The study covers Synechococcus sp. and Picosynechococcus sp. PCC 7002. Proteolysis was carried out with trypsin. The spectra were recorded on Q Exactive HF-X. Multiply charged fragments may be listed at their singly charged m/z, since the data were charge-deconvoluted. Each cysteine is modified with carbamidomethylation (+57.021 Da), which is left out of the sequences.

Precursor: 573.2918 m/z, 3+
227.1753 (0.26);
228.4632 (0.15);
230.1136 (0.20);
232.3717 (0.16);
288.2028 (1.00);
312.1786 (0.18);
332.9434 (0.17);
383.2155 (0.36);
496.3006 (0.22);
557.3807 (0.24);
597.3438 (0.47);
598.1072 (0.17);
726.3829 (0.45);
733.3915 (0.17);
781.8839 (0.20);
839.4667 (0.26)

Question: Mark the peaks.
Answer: 597.3438 -> y5, 726.3829 -> y6, 383.2155 -> y3, 839.4667 -> y7, 227.1753 -> b2, 496.3006 -> y4, 230.1136 -> int. QT, 312.1786 -> y2

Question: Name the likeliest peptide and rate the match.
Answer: ILQTEM[+15.9949]M[+15.9949]IETLAHR (99%)